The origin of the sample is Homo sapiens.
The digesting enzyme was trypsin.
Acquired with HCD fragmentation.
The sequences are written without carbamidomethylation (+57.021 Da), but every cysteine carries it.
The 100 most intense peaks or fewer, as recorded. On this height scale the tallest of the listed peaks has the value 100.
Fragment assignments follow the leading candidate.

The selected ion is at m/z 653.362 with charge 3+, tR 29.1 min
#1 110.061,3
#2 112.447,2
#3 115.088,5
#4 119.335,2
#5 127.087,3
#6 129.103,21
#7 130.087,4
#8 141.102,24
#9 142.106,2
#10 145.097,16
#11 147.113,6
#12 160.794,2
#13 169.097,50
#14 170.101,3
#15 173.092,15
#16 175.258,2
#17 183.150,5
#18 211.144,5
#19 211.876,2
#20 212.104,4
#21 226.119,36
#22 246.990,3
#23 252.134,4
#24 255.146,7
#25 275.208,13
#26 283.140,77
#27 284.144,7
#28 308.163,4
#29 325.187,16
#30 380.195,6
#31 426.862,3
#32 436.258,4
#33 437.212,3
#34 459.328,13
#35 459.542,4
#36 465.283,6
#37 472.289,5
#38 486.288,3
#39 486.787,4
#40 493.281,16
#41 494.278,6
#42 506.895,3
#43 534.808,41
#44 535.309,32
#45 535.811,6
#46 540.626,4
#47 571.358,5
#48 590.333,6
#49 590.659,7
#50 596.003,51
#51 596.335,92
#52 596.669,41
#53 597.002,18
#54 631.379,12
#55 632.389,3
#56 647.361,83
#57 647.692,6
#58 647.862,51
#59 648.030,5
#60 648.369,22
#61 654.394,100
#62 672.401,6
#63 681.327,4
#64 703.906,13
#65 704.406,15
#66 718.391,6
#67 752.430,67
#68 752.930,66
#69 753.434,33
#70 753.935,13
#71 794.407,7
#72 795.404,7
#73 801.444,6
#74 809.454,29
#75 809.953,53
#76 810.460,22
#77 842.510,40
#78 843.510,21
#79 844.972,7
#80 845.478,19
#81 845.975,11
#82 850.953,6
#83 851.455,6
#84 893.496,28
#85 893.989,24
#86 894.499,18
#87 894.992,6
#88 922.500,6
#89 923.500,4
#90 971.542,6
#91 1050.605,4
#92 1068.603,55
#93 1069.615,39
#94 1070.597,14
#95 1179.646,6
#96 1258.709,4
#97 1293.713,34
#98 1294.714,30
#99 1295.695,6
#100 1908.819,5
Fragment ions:
ion	m/z
y1 +K	147.113
y2 +K	275.208
y4 +AI	459.328
y6 +GD	631.379
y9 +PKD	971.542
y10 +P	1068.603
y10++	534.808
y12 +PQ	1293.713
y12++	647.361
y13++ +L	703.906
y14++ +P	752.430
y15++ +N	809.454
y16++ +A	844.972
y17++ +P	893.496
y17+++	596.003
b2 +AT	173.092
y1-H2O	129.103
y1-NH3	130.087
y10-H2O	1050.605
y11-NH3	1179.646
b3-H2O	252.134
b5-H2O	437.212
a2	145.097
int. PA-CO	141.102
int. PA	169.097
int. PL-CO	183.150
int. PL	211.144
int. NP	212.104
int. PQ	226.119
int. PAN	283.140
int. NPL	325.187
int. PANP	380.195
int. PLPQ	436.258
int. PANPL	493.281
int. PANPLP	590.333
int. PA-CO isotope	142.106
int. PA isotope	170.101
int. PAN isotope	284.144
y10++ isotope	535.309
y10++ 2nd isotope	535.811
y17+++ isotope	596.335
y17+++ 2nd isotope	596.669
y17+++ 3rd isotope	597.002
y12++ isotope	647.862
y12++ 2nd isotope	648.369
y13++ isotope	704.406
y14++ isotope	752.930
y14++ 2nd isotope	753.434
y14++ 3rd isotope	753.935
y15++ isotope	809.953
y15++ 2nd isotope	810.460
y10 isotope	1069.615
y12 isotope	1294.714
Peptide matches:
1. ATPANPLPQPPKDGDAIKK [99%]
Monoisotopic mass: 1957.0633 Da
Bond coverage: 12 of 18
Protein match: Glycine receptor subunit alpha-2 (GLRA2, P23416)
Protein positions: 391-409
Neutral mass: 1957.064 Da
Residues whose order the peaks leave open: A1-T2, P8-Q9, P11-D13, G14-D15, A16-I17